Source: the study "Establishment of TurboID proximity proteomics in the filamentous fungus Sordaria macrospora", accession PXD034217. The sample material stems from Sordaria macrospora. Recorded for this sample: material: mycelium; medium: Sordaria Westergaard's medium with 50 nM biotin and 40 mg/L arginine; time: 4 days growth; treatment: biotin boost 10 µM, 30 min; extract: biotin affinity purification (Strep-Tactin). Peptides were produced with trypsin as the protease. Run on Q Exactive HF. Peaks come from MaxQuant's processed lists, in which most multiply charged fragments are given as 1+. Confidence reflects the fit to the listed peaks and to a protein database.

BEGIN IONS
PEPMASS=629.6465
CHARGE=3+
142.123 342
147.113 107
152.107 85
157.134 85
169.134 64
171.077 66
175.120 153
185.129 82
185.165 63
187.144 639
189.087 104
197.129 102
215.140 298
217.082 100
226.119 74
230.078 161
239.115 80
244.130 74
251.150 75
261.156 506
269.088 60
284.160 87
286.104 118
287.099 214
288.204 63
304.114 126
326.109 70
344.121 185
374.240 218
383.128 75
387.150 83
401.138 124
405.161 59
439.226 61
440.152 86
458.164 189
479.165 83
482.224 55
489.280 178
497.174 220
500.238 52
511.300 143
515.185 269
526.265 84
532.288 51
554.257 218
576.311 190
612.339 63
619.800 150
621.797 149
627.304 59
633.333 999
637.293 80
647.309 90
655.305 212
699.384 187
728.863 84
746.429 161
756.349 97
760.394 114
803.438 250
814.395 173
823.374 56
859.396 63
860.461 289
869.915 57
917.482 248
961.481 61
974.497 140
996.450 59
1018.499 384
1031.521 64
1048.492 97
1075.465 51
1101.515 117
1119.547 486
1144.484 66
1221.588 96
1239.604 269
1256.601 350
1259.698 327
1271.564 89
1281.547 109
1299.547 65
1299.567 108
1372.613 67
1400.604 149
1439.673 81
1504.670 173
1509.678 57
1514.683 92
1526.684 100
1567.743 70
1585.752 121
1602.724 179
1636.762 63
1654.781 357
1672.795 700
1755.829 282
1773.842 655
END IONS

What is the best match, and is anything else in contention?
ITSESIHTGFDSTHINK
ID confidence: 99%

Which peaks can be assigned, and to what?
y15 (1672.80), y16 (1773.84), a2 (187.14), y2 (261.16), y10 (1119.55), y9 (1018.50), y15-H2O (1654.78), y11 (1256.60), b2 (215.14), y16-H2O (1755.83), y3 (374.24), y6 (699.38), y11-H2O++ (619.80), y4 (511.30), internal SES (304.11), y14 (1585.75), internal SES-H2O (286.10), y1 (147.11), internal TS (189.09), b2-H2O (197.13), internal SE (217.08), b3-H2O (284.16), y13++ (728.86), internal HT (239.12), internal IH (251.15), y2-NH3 (244.13), y14-H2O (1567.74), internal TS-H2O (171.08), y8 (961.48), internal TSES (405.16), b5-H2O (500.24)

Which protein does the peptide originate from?
Hsp90 chaperone protein kinase-targeting subunit (SMACR_01906, A0A8S8ZTC9), residues 186 to 202.

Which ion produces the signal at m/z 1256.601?
The signal at m/z 1256.601 is annotated y11: the last 11 residues (HTGFDSTHINK), charge 1+.

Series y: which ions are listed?
y1, y2, y3, y4, y6, y8, y9, y10, y11, y13, y14, y15 and y16.

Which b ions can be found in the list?
b2.